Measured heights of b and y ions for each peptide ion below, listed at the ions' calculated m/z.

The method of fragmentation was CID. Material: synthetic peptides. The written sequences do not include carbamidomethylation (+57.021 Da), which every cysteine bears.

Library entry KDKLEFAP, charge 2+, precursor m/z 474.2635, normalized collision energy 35
mz[187.108]=12 [y2+]
mz[243.158]=2 [b4++]
mz[244.129]=4 [b2+]
mz[334.176]=3 [y3+]
mz[352.703]=2 [y6++]
mz[372.224]=4 [b3+]
mz[381.213]=5 [b6++]
mz[410.216]=10 [y7++]
mz[416.732]=38 [b7++]
mz[463.219]=15 [y4+]
mz[485.308]=3 [b4+]
mz[576.303]=33 [y5+]
mz[614.351]=10 [b5+]
mz[704.398]=11 [y6+]
mz[761.419]=11 [b6+]
mz[819.425]=15 [y7+]
mz[832.456]=100 [b7+]

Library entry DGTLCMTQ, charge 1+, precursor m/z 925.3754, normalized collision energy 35
mz[274.103]=2 [b3+]
mz[379.165]=4 [y3+]
mz[387.187]=2 [b4+]
mz[539.195]=48 [y4+]
mz[547.218]=22 [b5+]
mz[652.279]=21 [y5+]
mz[678.259]=57 [b6+]
mz[753.327]=9 [y6+]
mz[779.306]=100 [b7+]
mz[810.348]=7 [y7+]

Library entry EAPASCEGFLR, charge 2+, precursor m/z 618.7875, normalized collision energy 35
mz[175.119]=1 [y1+]
mz[201.087]=1 [b2+]
mz[288.203]=3 [y2+]
mz[298.140]=1 [b3+]
mz[311.171]=1 [y5++]
mz[369.177]=1 [b4+]
mz[391.187]=1 [y6++]
mz[434.703]=1 [y7++]
mz[435.271]=2 [y3+]
mz[456.209]=1 [b5+]
mz[470.221]=1 [y8++]
mz[492.293]=5 [y4+]
mz[518.748]=100 [y9++]
mz[554.266]=1 [y10++]
mz[621.336]=1 [y5+]
mz[745.282]=1 [b7+]
mz[781.366]=5 [y6+]
mz[802.304]=1 [b8+]
mz[868.398]=7 [y7+]
mz[939.435]=1 [y8+]
mz[949.372]=1 [b9+]
mz[1036.488]=3 [y9+]
mz[1062.456]=1 [b10+]
mz[1107.525]=1 [y10+]

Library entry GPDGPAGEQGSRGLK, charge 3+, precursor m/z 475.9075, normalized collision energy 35
mz[147.113]=1 [y1+]
mz[155.081]=5 [b2+]
mz[159.113]=1 [y3++]
mz[237.163]=1 [y4++]
mz[260.197]=1 [y2+]
mz[270.108]=10 [b3+]
mz[309.190]=1 [y6++]
mz[317.218]=1 [y3+]
mz[327.130]=8 [b4+]
mz[373.219]=3 [y7++]
mz[424.183]=1 [b5+]
mz[437.741]=1 [y8++]
mz[466.251]=8 [y9++]
mz[495.220]=1 [b6+]
mz[501.770]=2 [y10++]
mz[550.296]=45 [y11++]
mz[552.241]=1 [b7+]
mz[555.252]=1 [b12++]
mz[560.352]=1 [y5+]
mz[578.807]=39 [y12++]
mz[617.373]=1 [y6+]
mz[636.321]=100 [y13++]
mz[640.305]=2 [b14++]
mz[681.284]=1 [b8+]
mz[684.847]=1 [y14++]
mz[745.432]=1 [y7+]
mz[809.342]=1 [b9+]
mz[874.474]=1 [y8+]
mz[931.496]=1 [y9+]
mz[953.396]=1 [b11+]
mz[1002.533]=1 [y10+]
mz[1166.518]=1 [b13+]

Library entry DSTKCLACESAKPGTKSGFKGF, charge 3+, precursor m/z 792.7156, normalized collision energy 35
mz[223.108]=1 [y2+]
mz[249.639]=1 [y4++]
mz[278.150]=1 [y5++]
mz[304.114]=1 [b3+]
mz[351.203]=4 [y3+]
mz[353.165]=1 [b6++]
mz[388.684]=1 [b7++]
mz[432.209]=1 [b4+]
mz[436.237]=1 [y8++]
mz[468.699]=1 [b8++]
mz[498.271]=1 [y4+]
mz[513.274]=8 [y10++]
mz[533.221]=1 [b9++]
mz[555.293]=2 [y5+]
mz[576.737]=3 [b10++]
mz[577.322]=7 [y11++]
mz[592.240]=5 [b5+]
mz[612.255]=1 [b11++]
mz[612.840]=2 [y12++]
mz[642.325]=7 [y6+]
mz[656.356]=11 [y13++]
mz[676.303]=4 [b12++]
mz[705.324]=7 [b6+]
mz[720.878]=3 [y14++]
mz[770.420]=4 [y7+]
mz[776.361]=7 [b7+]
mz[800.893]=7 [y15++]
mz[836.412]=11 [y16++]
mz[867.911]=6 [b16++]
mz[871.467]=2 [y8+]
mz[892.954]=24 [y17++]
mz[911.427]=2 [b17++]
mz[928.489]=5 [y9+]
mz[936.391]=3 [b8+]
mz[939.938]=2 [b18++]
mz[972.969]=77 [y18++]
mz[1013.472]=12 [b19++]
mz[1025.542]=100 [y10+]
mz[1037.016]=13 [y19++]
mz[1065.434]=7 [b9+]
mz[1077.520]=3 [b20++]
mz[1087.540]=5 [y20++]
mz[1106.030]=1 [b21++]
mz[1152.466]=3 [b10+]
mz[1153.636]=6 [y11+]
mz[1223.503]=19 [b11+]
mz[1224.674]=11 [y12+]
mz[1311.706]=2 [y13+]
mz[1351.598]=4 [b12+]
mz[1440.748]=1 [y14+]
mz[1448.651]=1 [b13+]
mz[1505.672]=1 [b14+]
mz[1600.779]=1 [y15+]
mz[1606.720]=1 [b15+]
mz[1671.816]=1 [y16+]
mz[1734.815]=1 [b16+]
mz[1784.900]=1 [y17+]

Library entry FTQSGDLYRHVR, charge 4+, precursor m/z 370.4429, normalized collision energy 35
mz[137.754]=1 [y3+++]
mz[175.119]=7 [y1+]
mz[189.787]=1 [y4+++]
mz[206.127]=1 [y3++]
mz[244.142]=2 [y5+++]
mz[249.123]=43 [b2+]
mz[274.187]=7 [y2+]
mz[281.836]=100 [y6+++]
mz[284.177]=7 [y4++]
mz[320.179]=22 [y7+++]
mz[339.186]=13 [y8+++]
mz[365.709]=42 [y5++]
mz[377.182]=2 [b3+]
mz[410.883]=94 [y10+++]
mz[411.246]=94 [y3+]
mz[422.251]=85 [y6++]
mz[435.551]=2 [b11+++]
mz[444.565]=99 [y11+++]
mz[464.214]=8 [b4+]
mz[479.764]=75 [y7++]
mz[508.275]=46 [y8++]
mz[521.235]=3 [b5+]
mz[534.759]=1 [b9++]
mz[551.791]=47 [y9++]
mz[567.347]=1 [y4+]
mz[603.289]=1 [b10++]
mz[615.821]=2 [y10++]
mz[636.262]=14 [b6+]
mz[666.344]=1 [y11++]
mz[749.346]=1 [b7+]

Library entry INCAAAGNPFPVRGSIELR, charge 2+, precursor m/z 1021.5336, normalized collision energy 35
mz[288.203]=11 [y2+]
mz[388.165]=3 [b3+]
mz[417.246]=5 [y3+]
mz[459.202]=3 [b4+]
mz[530.239]=5 [b5+]
mz[530.330]=5 [y4+]
mz[587.341]=2 [y10++]
mz[601.276]=3 [b6+]
mz[617.362]=7 [y5+]
mz[635.867]=14 [y11++]
mz[658.298]=4 [b7+]
mz[674.383]=24 [y6+]
mz[692.888]=3 [y12++]
mz[721.399]=6 [y13++]
mz[756.872]=17 [b15++]
mz[756.918]=17 [y14++]
mz[772.341]=7 [b8+]
mz[792.436]=15 [y15++]
mz[813.414]=11 [b16++]
mz[827.955]=12 [y16++]
mz[830.484]=4 [y7+]
mz[869.393]=11 [b9+]
mz[907.970]=17 [y17++]
mz[929.553]=4 [y8+]
mz[934.478]=7 [b18++]
mz[964.992]=14 [y18++]
mz[1026.605]=2 [y9+]
mz[1113.515]=4 [b11+]
mz[1173.674]=2 [y10+]
mz[1212.583]=2 [b12+]
mz[1270.727]=10 [y11+]
mz[1368.684]=23 [b13+]
mz[1384.770]=1 [y12+]
mz[1425.706]=8 [b14+]
mz[1441.791]=2 [y13+]
mz[1512.738]=4 [b15+]
mz[1512.828]=4 [y14+]
mz[1583.865]=2 [y15+]
mz[1625.822]=7 [b16+]
mz[1654.902]=1 [y16+]
mz[1754.864]=100 [b17+]
mz[1814.933]=1 [y17+]
mz[1867.948]=34 [b18+]

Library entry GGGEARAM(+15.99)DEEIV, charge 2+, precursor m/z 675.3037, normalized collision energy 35
mz[231.170]=2 [y2+]
mz[300.148]=1 [b7++]
mz[301.114]=1 [b4+]
mz[360.213]=1 [y3+]
mz[372.151]=1 [b5+]
mz[431.180]=1 [b9++]
mz[489.255]=1 [y4+]
mz[495.701]=1 [b10++]
mz[525.250]=1 [y9++]
mz[528.253]=4 [b6+]
mz[560.222]=35 [b11++]
mz[589.772]=1 [y10++]
mz[599.290]=4 [b7+]
mz[604.282]=1 [y5+]
mz[616.764]=100 [b12++]
mz[646.793]=1 [y12++]
mz[746.325]=4 [b8+]
mz[751.318]=1 [y6+]
mz[822.355]=1 [y7+]
mz[861.352]=3 [b9+]
mz[978.456]=1 [y8+]
mz[990.395]=4 [b10+]
mz[1049.493]=1 [y9+]
mz[1119.437]=19 [b11+]
mz[1232.521]=1 [b12+]
mz[1235.557]=1 [y11+]

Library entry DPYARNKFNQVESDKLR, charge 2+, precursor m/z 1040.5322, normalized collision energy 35
mz[376.150]=1 [b3+]
mz[416.298]=39 [y3+]
mz[447.187]=1 [b4+]
mz[496.751]=1 [b8++]
mz[531.325]=1 [y4+]
mz[603.289]=2 [b5+]
mz[618.323]=16 [y10++]
mz[618.357]=16 [y5+]
mz[667.336]=1 [b11++]
mz[717.331]=1 [b6+]
mz[739.392]=1 [y12++]
mz[747.400]=2 [y6+]
mz[775.373]=2 [b13++]
mz[817.442]=2 [y13++]
mz[832.887]=1 [b14++]
mz[845.426]=2 [b7+]
mz[846.468]=2 [y7+]
mz[852.961]=8 [y14++]
mz[934.492]=27 [y15++]
mz[953.476]=13 [b16++]
mz[974.527]=100 [y8+]
mz[992.495]=4 [b8+]
mz[1088.569]=3 [y9+]
mz[1106.538]=1 [b9+]
mz[1234.596]=1 [b10+]
mz[1235.638]=4 [y10+]
mz[1333.665]=1 [b11+]
mz[1363.733]=3 [y11+]
mz[1462.707]=7 [b12+]
mz[1477.776]=6 [y12+]
mz[1549.739]=26 [b13+]
mz[1664.766]=16 [b14+]
mz[1792.861]=2 [b15+]
mz[1905.945]=2 [b16+]

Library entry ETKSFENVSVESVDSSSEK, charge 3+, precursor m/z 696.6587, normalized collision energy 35
mz[225.613]=1 [y4++]
mz[231.098]=2 [b2+]
mz[269.129]=1 [y5++]
mz[276.155]=4 [y2+]
mz[297.150]=1 [b5++]
mz[359.193]=3 [b3+]
mz[363.187]=19 [y3+]
mz[376.177]=1 [y7++]
mz[418.693]=2 [b7++]
mz[419.693]=4 [y8++]
mz[446.225]=2 [b4+]
mz[450.219]=19 [y4+]
mz[468.227]=13 [b8++]
mz[484.214]=18 [y9++]
mz[511.743]=9 [b9++]
mz[533.749]=10 [y10++]
mz[537.251]=24 [y5+]
mz[561.277]=9 [b10++]
mz[577.265]=15 [y11++]
mz[593.293]=7 [b5+]
mz[625.799]=51 [b11++]
mz[626.799]=14 [y12++]
mz[652.278]=100 [y6+]
mz[669.315]=41 [b12++]
mz[683.820]=6 [y13++]
mz[718.849]=16 [b13++]
mz[722.336]=9 [b6+]
mz[748.342]=1 [y14++]
mz[751.347]=37 [y7+]
mz[776.362]=26 [b14++]
mz[819.878]=11 [b15++]
mz[836.378]=6 [b7+]
mz[838.379]=52 [y8+]
mz[863.394]=16 [b16++]
mz[865.392]=2 [y16++]
mz[906.910]=7 [b17++]
mz[935.447]=15 [b8+]
mz[967.421]=58 [y9+]
mz[971.432]=22 [b18++]
mz[979.963]=76 [y18++]
mz[1022.479]=7 [b9+]
mz[1066.490]=9 [y10+]
mz[1121.547]=10 [b10+]
mz[1153.522]=15 [y11+]
mz[1250.590]=2 [b11+]
mz[1252.590]=1 [y12+]

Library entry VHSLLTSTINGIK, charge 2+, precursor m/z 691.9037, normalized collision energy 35
mz[237.135]=31 [b2+]
mz[260.197]=1 [y2+]
mz[317.218]=2 [y3+]
mz[324.167]=9 [b3+]
mz[417.240]=1 [y8++]
mz[420.235]=2 [b8++]
mz[431.261]=6 [y4+]
mz[437.251]=5 [b4+]
mz[476.777]=1 [b9++]
mz[530.324]=1 [y10++]
mz[544.345]=6 [y5+]
mz[550.335]=32 [b5+]
mz[562.309]=1 [b11++]
mz[618.851]=1 [b12++]
mz[642.370]=34 [y12++]
mz[645.393]=10 [y6+]
mz[651.382]=12 [b6+]
mz[732.425]=23 [y7+]
mz[738.414]=3 [b7+]
mz[833.473]=59 [y8+]
mz[839.462]=3 [b8+]
mz[946.557]=34 [y9+]
mz[952.546]=3 [b9+]
mz[1059.641]=27 [y10+]
mz[1066.589]=3 [b10+]
mz[1123.611]=2 [b11+]
mz[1146.673]=100 [y11+]
mz[1236.695]=7 [b12+]
mz[1283.732]=1 [y12+]

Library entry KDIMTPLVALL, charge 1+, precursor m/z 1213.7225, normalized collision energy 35
mz[357.213]=1 [b3+]
mz[415.292]=1 [y4+]
mz[488.254]=1 [b4+]
mz[528.376]=1 [y5+]
mz[589.301]=7 [b5+]
mz[625.428]=15 [y6+]
mz[686.354]=1 [b6+]
mz[726.476]=6 [y7+]
mz[799.438]=9 [b7+]
mz[857.516]=1 [y8+]
mz[898.507]=55 [b8+]
mz[969.544]=48 [b9+]
mz[970.601]=4 [y9+]
mz[1082.628]=100 [b10+]
mz[1085.627]=1 [y10+]